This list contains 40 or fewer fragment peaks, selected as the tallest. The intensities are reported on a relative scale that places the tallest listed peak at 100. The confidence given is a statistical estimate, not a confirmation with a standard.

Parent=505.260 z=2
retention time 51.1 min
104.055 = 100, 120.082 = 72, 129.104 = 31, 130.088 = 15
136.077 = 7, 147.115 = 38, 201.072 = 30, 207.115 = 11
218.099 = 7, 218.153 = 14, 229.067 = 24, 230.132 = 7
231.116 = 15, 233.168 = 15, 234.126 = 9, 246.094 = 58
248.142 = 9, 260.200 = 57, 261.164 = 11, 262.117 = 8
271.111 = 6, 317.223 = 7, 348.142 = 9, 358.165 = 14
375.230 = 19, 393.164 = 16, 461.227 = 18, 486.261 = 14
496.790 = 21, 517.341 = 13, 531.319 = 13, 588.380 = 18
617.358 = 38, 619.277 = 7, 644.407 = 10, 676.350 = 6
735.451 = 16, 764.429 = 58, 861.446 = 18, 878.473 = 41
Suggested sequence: MNFIEDLK
Estimated confidence: firm
Modified residues: none; Chemical formula: C45H72N10O14S; Matched intensity: 72%; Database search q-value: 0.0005; Residues the ladder does not order: I4-E5
Labelled peaks:
104.055 = 100 <imm. M>, 120.082 = 72 <imm. F>, 129.104 = 31 <y1-H2O>, 130.088 = 15 <y1-NH3>
136.077 = 7 <none>, 147.115 = 38 <y1>, 201.072 = 30 <none>, 207.115 = 11 <none>
218.099 = 7 <a2>, 218.153 = 14 <none>, 229.067 = 24 <b2-NH3>, 230.132 = 7 <none>
231.116 = 15 <none>, 233.168 = 15 <internal FI-CO>, 234.126 = 9 <none>, 246.094 = 58 <b2>
248.142 = 9 <none>, 260.200 = 57 <y2>, 261.164 = 11 <internal FI>, 262.117 = 8 <none>
271.111 = 6 <none>, 317.223 = 7 <none>, 348.142 = 9 <none>, 358.165 = 14 <internal IED>
375.230 = 19 <y3>, 393.164 = 16 <b3>, 461.227 = 18 <none>, 486.261 = 14 <y4-H2O>
496.790 = 21 <none>, 517.341 = 13 <none>, 531.319 = 13 <none>, 588.380 = 18 <none>
617.358 = 38 <y5>, 619.277 = 7 <none>, 644.407 = 10 <none>, 676.350 = 6 <none>
735.451 = 16 <none>, 764.429 = 58 <y6>, 861.446 = 18 <y7-NH3>, 878.473 = 41 <y7>

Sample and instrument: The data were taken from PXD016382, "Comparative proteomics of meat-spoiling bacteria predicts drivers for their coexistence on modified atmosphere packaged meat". Conditions of this sample: material: bacterial cells; medium: meat simulation medium; time: exponential growth phase. Protein cleavage by trypsin. Instrument: Q Exactive HF-X, HCD.